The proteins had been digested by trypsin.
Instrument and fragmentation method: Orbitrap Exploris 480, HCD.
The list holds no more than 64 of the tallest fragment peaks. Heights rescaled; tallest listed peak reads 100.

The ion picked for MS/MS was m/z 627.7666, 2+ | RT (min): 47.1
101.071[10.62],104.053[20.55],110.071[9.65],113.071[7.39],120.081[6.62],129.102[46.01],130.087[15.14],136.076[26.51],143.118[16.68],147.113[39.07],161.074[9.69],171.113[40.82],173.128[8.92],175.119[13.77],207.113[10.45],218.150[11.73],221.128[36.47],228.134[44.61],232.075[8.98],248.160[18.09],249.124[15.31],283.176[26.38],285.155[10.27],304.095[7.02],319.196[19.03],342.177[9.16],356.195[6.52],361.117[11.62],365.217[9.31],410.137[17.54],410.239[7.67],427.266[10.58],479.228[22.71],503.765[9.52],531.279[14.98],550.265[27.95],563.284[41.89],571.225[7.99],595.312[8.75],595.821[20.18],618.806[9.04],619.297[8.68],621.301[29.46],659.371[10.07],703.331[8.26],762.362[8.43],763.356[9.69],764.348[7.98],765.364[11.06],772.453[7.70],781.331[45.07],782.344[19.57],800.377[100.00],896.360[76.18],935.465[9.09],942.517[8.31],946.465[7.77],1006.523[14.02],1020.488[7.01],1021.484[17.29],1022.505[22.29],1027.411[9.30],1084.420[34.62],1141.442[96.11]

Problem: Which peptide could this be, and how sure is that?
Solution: IGGMDC[Carbamidomethyl]AAC[Carbamidomethyl]ATK
Conf.: confident

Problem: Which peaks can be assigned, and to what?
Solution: 104.053 = imm M, 129.102 = y1-H2O, 130.087 = y1-NH3, 143.118 = a2, 147.113 = y1, 171.113 = b2, 228.134 = b3, 232.075 = int. C[Carbamidomethyl]A, 248.160 = y2, 304.095 = int. GMD, 319.196 = y3, 361.117 = int. GGMD, 479.228 = y4, 550.265 = y5, 571.225 = y11++, 621.301 = y6, 781.331 = y7, 896.360 = y8, 1084.420 = y10, 1141.442 = y11
Probably mixed in: TFSM[Oxidation]IKPDATK (2+), giving 249.124 = b2, 531.279 = y5, 659.371 = y6, 772.453 = y7, 1006.523 = y9